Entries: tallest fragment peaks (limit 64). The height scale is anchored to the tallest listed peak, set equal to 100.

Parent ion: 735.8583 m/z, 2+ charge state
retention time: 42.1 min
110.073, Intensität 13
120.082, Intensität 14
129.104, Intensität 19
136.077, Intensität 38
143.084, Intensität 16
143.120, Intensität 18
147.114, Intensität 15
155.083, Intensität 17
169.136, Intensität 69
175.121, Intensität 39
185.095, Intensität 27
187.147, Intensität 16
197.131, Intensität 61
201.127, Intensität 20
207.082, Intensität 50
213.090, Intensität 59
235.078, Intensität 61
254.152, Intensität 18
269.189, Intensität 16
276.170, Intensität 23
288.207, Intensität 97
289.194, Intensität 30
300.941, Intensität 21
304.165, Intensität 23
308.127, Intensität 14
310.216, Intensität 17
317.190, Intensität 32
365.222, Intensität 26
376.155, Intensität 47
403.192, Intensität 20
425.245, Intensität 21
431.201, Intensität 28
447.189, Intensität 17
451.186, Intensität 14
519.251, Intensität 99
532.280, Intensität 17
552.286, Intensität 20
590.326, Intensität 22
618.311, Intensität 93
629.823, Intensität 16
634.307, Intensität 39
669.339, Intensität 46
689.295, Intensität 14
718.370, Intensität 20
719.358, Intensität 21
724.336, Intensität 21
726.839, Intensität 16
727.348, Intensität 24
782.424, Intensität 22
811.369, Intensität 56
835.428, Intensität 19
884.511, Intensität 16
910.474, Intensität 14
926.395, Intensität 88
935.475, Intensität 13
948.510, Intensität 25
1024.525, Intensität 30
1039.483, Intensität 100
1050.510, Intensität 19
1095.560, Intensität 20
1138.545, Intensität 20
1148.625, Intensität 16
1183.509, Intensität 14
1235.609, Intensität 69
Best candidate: [Delta:H(2)C(2)]-ADYANQLHEDLR (prob. 80%)
Neutral mass: 1469.702 Da
Fragment annotation:
110.073, Intensität 13 <Imm-H>
120.082, Intensität 14 <?>
129.104, Intensität 19 <?>
136.077, Intensität 38 <Imm-Y>
143.084, Intensität 16 <?>
143.120, Intensität 18 <?>
147.114, Intensität 15 <?>
155.083, Intensität 17 <?>
169.136, Intensität 69 <?>
175.121, Intensität 39 <y1>
185.095, Intensität 27 <a2>
187.147, Intensität 16 <?>
197.131, Intensität 61 <?>
201.127, Intensität 20 <?>
207.082, Intensität 50 <?>
213.090, Intensität 59 <b2>
235.078, Intensität 61 <?>
254.152, Intensität 18 <?>
269.189, Intensität 16 <?>
276.170, Intensität 23 <?>
288.207, Intensität 97 <y2>
289.194, Intensität 30 <?>
300.941, Intensität 21 <?>
304.165, Intensität 23 <?>
308.127, Intensität 14 <?>
310.216, Intensität 17 <?>
317.190, Intensität 32 <?>
365.222, Intensität 26 <?>
376.155, Intensität 47 <b3>
403.192, Intensität 20 <?>
425.245, Intensität 21 <?>
431.201, Intensität 28 <?>
447.189, Intensität 17 <b4>
451.186, Intensität 14 <?>
519.251, Intensität 99 <?>
532.280, Intensität 17 <y4>
552.286, Intensität 20 <?>
590.326, Intensität 22 <?>
618.311, Intensität 93 <?>
629.823, Intensität 16 <y10^2>
634.307, Intensität 39 <?>
669.339, Intensität 46 <y5>
689.295, Intensität 14 <b6>
718.370, Intensität 20 <?>
719.358, Intensität 21 <?>
724.336, Intensität 21 <?>
726.839, Intensität 16 <?>
727.348, Intensität 24 <precursor-NH3^2>
782.424, Intensität 22 <y6>
811.369, Intensität 56 <?>
835.428, Intensität 19 <?>
884.511, Intensität 16 <?>
910.474, Intensität 14 <y7>
926.395, Intensität 88 <?>
935.475, Intensität 13 <?>
948.510, Intensität 25 <?>
1024.525, Intensität 30 <y8>
1039.483, Intensität 100 <?>
1050.510, Intensität 19 <?>
1095.560, Intensität 20 <y9>
1138.545, Intensität 20 <?>
1148.625, Intensität 16 <?>
1183.509, Intensität 14 <b10>
1235.609, Intensität 69 <?>

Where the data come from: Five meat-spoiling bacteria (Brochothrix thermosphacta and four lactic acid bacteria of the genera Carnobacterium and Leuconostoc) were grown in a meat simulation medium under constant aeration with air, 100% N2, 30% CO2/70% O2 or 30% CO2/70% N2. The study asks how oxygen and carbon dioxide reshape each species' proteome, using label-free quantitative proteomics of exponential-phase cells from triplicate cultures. Sample conditions: material: bacterial cells; medium: meat simulation medium; time: exponential growth phase. Proteolysis: trypsin. The peptide ions were fragmented by HCD; the mass spectrometer was Q Exactive HF-X.